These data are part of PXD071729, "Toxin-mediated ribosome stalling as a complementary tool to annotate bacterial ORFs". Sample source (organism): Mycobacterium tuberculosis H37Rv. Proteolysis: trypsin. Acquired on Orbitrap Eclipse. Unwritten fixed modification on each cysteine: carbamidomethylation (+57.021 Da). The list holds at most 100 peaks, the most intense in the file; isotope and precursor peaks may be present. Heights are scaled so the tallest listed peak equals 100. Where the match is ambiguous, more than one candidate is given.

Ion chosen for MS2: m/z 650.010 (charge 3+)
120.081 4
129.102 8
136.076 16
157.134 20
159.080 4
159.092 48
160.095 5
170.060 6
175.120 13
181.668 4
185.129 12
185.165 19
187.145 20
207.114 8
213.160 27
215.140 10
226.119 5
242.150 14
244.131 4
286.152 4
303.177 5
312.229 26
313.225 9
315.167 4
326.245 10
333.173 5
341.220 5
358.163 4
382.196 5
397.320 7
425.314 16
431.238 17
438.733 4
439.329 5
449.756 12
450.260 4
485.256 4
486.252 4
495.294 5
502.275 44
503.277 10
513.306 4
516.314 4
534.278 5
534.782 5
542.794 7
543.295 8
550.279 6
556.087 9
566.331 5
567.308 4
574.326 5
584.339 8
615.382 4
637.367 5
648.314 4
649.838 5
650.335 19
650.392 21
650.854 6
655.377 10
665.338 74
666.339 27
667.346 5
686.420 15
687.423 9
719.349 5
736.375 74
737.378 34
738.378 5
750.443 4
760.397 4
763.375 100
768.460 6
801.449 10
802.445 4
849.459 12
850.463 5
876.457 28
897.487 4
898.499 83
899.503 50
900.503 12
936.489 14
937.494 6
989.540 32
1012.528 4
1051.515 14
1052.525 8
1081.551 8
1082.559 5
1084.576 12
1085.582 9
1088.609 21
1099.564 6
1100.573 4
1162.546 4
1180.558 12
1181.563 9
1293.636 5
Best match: ALGVATAALEDSLAYAQQR (0.99)
Modified residues: none | Molecular formula: C84H138N24O29 | Calculated mass: 1947.0062 Da | Bond coverage: 16 of 18 | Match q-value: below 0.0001 | Taxon: Mycobacterium tuberculosis | Measured neutral mass: 1947.008 Da | Residues whose order the peaks leave open: A1-L2, A5-T6
Identified fragments: Y immonium (136.08) | a2+ (157.13) | y1+ (175.12) | b2+ (185.13) | internal ATA-H2O (226.12) | b3+ (242.15) | internal ATA (244.13) | y2-NH3+ (286.15) | y2+ (303.18) | a4+ (313.23) | internal ATAA (315.17) | y5++ (333.17) | b4+ (341.22) | internal LED (358.16) | y3+ (431.24) | b6-H2O+ (495.29) | y4+ (502.28) | y4+ M+1 (503.28) | b6+ (513.31) | b7-H2O+ (566.33) | b7+ (584.34) | b8-H2O+ (637.37) | y5-NH3+ (648.31) | b8+ (655.38) | y5+ (665.34) | y5+ M+1 (666.34) | y5+ M+2 (667.35) | y6-NH3+ (719.35) | y6+ (736.38) | y6+ M+1 (737.38) | y6+ M+2 (738.38) | b9-H2O+ (750.44) | b9+ (768.46) | y7+ (849.46) | y7+ M+1 (850.46) | y8+ (936.49) | y8+ M+1 (937.49) | b11+ (1012.53) | y9+ (1051.52) | y9+ M+1 (1052.53) | b12-H2O+ (1081.55) | b12-H2O+ M+1 (1082.56) | b12+ (1099.56) | b12+ M+1 (1100.57) | y10-H2O+ (1162.55) | y10+ (1180.56) | y10+ M+1 (1181.56) | y11+ (1293.64)
Another precursor seems to contribute: VLVIIPTFNER (2+), giving b2+ (213.16) | b3+ (312.23) | b4+ (425.31) | y6+ (763.38) | y7+ (876.46) | y8+ (989.54) | y9+ (1088.61)